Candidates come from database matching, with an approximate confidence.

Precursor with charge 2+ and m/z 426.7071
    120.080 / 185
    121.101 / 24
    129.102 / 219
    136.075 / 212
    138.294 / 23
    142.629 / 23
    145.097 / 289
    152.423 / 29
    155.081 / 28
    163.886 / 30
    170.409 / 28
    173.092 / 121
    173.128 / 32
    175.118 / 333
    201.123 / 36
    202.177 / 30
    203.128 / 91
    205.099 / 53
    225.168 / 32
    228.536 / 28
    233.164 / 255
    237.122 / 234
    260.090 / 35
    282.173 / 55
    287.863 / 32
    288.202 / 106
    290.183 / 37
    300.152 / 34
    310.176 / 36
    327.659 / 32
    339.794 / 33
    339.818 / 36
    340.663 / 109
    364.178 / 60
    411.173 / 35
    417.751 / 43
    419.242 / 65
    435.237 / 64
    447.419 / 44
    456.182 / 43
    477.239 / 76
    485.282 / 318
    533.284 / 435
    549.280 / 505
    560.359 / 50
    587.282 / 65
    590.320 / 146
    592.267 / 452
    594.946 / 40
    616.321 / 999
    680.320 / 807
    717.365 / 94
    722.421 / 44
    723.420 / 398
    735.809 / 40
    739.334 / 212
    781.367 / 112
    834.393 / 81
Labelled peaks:
175.118	y1
288.202	y2
435.237	y3
549.280	y4
680.320	y5
340.663	y5(2+)
781.367	y6
173.092	b2
485.282	y4-CH4SO
616.321	y5-CH4SO
717.365	y6-CH4SO
155.081	b2-H2O
145.097	a2
First choice: ATMNM(ox)LR, probability 0.65; or ATM(ox)NMLR, probability 0.35
Precursor neutral mass: 851.400 Da

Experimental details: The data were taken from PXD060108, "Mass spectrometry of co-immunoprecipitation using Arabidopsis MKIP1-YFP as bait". Species sampled: Arabidopsis thaliana. Sample details: strain: Col-0; extract: anti-YFP co-immunoprecipitate. Digestion: trypsin. The instrument in this experiment was Q Exactive. Note that fragments of known charge are reported as if singly charged.